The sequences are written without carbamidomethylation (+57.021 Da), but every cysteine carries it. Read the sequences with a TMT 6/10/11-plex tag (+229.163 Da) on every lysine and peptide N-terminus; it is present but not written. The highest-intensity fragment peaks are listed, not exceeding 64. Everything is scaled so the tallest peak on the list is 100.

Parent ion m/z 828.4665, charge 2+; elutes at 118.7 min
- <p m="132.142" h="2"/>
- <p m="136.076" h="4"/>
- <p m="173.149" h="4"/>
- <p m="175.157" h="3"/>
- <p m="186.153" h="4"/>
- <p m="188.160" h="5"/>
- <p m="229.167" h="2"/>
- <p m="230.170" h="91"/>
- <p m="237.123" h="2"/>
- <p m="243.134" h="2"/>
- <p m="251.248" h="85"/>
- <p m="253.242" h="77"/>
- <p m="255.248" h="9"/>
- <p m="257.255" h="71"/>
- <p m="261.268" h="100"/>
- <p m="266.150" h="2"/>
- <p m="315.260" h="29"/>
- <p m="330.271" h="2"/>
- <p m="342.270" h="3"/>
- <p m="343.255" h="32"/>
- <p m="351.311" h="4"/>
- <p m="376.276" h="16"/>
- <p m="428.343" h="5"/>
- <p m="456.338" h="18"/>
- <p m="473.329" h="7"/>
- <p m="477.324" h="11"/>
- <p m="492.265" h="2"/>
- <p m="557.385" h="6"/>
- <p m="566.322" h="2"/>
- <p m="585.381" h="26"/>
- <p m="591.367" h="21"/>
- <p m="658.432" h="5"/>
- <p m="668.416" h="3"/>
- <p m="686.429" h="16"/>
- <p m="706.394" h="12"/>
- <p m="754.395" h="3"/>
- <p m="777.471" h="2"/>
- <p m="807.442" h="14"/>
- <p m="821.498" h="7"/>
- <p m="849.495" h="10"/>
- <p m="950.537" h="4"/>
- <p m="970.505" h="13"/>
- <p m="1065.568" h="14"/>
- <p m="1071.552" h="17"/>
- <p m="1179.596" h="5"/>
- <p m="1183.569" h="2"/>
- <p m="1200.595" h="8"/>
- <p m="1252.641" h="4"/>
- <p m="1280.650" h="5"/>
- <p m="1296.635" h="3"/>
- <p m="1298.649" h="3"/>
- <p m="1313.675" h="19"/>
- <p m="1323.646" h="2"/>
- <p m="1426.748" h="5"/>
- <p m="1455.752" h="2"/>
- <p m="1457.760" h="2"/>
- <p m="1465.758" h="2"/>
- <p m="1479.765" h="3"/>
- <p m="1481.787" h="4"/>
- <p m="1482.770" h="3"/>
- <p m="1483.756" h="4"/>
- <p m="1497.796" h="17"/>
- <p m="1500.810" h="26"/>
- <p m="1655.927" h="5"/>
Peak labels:
| m/z | ion |
|---|---|
| 376.28 | y1 |
| 477.32 | y2 |
| 591.37 | y3 |
| 706.39 | y4 |
| 807.44 | y5 |
| 970.51 | y6 |
| 1071.55 | y7 |
| 1200.60 | y8 |
| 1313.68 | y9 |
| 343.26 | b1 |
| 456.34 | b2 |
| 585.38 | b3 |
| 686.43 | b4 |
| 849.50 | b5 |
| 950.54 | b6 |
| 1065.57 | b7 |
| 1280.65 | b9 |
| 1183.57 | y8-17 |
| 668.42 | b4-18 |
| 315.26 | a1 |
| 428.34 | a2 |
| 557.39 | a3 |
| 658.43 | a4 |
| 821.50 | a5 |
| 1655.93 | precursor |
| 136.08 | imm. Y |
| 230.17 | intact tag |
Likeliest peptide: ILETYTDNTK, confident
Modifications: only the fixed ones; Chemical formula: C68[13C]8H124N14[15N]2O24; Mass error: +0.1 ppm; Backbone bonds with an ion: 9 of 9; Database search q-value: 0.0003; Protein: Poly [ADP-ribose] polymerase (MGAL_10B072802, A0A8B6CNC1); Taxon: Mytilus galloprovincialis; Measured neutral mass: 1654.918 Da; Residues the ladder does not order: none

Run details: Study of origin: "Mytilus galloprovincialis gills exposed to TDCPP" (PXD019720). Sampled organism(s): Mytilus galloprovincialis. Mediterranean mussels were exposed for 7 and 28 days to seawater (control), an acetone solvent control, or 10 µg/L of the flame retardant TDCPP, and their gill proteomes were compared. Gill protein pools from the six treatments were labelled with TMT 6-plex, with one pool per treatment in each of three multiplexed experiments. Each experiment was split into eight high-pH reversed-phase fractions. Sample conditions: run type: fraction series; material: gills; mixed conditions: control, solvent control (acetone) and TDCPP 10 µg/L at 7 and 28 days; extract: high pH reversed-phase peptide fraction; fraction: fraction 4. Digested with trypsin. The spectra were recorded on LTQ Orbitrap Elite.